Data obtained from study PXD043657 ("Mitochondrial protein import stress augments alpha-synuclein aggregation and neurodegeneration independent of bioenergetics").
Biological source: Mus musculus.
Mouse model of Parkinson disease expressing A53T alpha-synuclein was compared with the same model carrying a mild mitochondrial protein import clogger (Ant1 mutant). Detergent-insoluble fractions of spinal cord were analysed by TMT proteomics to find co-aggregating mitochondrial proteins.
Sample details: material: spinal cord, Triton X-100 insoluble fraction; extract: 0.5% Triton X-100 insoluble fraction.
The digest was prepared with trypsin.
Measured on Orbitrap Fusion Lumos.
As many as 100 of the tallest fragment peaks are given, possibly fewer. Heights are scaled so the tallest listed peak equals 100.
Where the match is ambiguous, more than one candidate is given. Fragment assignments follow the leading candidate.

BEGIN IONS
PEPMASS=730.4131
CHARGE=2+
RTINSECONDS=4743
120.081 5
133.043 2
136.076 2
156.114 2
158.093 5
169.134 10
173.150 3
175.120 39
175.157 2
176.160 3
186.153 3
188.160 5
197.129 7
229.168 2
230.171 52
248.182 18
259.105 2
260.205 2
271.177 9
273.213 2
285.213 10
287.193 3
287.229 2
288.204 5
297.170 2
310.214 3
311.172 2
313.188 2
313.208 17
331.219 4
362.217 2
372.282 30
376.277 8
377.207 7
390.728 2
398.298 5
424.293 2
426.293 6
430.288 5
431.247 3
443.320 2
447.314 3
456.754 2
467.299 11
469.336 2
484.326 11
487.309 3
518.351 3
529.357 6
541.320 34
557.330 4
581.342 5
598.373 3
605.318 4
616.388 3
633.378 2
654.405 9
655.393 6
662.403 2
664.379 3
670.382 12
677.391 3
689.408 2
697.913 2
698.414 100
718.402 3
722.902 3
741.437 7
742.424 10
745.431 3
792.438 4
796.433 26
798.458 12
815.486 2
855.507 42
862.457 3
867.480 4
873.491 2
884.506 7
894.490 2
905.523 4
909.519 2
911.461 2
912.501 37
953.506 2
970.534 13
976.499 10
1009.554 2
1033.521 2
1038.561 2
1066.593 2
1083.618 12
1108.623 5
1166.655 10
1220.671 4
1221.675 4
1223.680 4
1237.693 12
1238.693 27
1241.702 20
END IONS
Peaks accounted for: precursor-CH4SO++ = 698.414, cleaved tag = 230.171, y(8) = 855.507, y(1) = 175.120, b(7)-CH4SO = 912.501, b(3)-CH4SO = 541.320, y(9) = 970.534, y(10) = 1083.618, b(6)-CH4SO = 798.458, y(4)-NH3 = 467.299, y(4) = 484.326, y(7) = 742.424, b(7) = 976.499, y(2)-NH3 = 271.177, b(4)-CH4SO = 654.405, b(1) = 377.207, b(5)-CH4SO = 741.437, y(6) = 655.393, b(2)-CH4SO = 426.293, y(1)-NH3 = 158.093, y(5)-NH3 = 581.342, b(9)-CH4SO = 1108.623, y(2) = 288.204, b(3) = 605.318, b(6) = 862.457, internal-PVL = 310.214, b(4) = 718.402, y(5) = 598.373, internal-SGN = 259.105, y(9)-NH3 = 953.506, b(8)-CH4SO = 1009.554, y(10)-NH3 = 1066.593, internal-NPV = 311.172
Peptide call: [TMT6plex]-M[Oxidation]IDLSGNPVLR
Estimated confidence: 99%
Formula: C60[13C]4H111N16[15N]O19S
Precursor mass error: +3.4 ppm
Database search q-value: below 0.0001
Species: Mus musculus
Residues whose order the peaks leave open: P8-V9